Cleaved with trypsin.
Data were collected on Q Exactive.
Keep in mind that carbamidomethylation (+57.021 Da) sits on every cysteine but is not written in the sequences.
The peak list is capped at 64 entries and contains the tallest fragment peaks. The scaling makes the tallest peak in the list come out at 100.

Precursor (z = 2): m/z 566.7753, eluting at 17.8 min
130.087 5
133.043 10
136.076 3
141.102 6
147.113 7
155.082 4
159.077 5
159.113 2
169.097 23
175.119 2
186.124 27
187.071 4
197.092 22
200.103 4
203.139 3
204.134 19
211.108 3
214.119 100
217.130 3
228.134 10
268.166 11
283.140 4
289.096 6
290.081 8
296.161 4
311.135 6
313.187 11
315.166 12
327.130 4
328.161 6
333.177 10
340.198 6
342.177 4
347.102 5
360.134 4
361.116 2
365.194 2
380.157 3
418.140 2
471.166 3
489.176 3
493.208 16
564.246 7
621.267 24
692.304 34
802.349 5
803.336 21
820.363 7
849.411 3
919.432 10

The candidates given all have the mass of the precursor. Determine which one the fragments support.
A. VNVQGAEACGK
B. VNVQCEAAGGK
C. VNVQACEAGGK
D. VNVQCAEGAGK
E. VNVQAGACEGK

E, which is VNVQAGACEGK.

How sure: very strong
Fragment annotation: y1-NH3 = 130.087 | C(cam) immonium = 133.043 | y1 = 147.113 | internal EG-CO = 159.077 | a2 = 186.124 | internal EG = 187.071 | b2-NH3 = 197.092 | internal QA = 200.103 | y2 = 204.134 | b2 = 214.119 | internal VQ = 228.134 | internal GAC = 289.096 | internal CE = 290.081 | b3-NH3 = 296.161 | y6^2 = 311.135 | b3 = 313.187 | y3-H2O = 315.166 | internal QAGA = 328.161 | y3 = 333.177 | internal NVQ = 342.177 | internal CEG = 347.102 | internal AGAC = 360.134 | internal ACE = 361.116 | internal GACE = 418.140 | y4 = 493.208 | y5 = 564.246 | y6 = 621.267 | y7 = 692.304 | y8-H2O = 802.349 | y8-NH3 = 803.336 | y8 = 820.363 | y9 = 919.432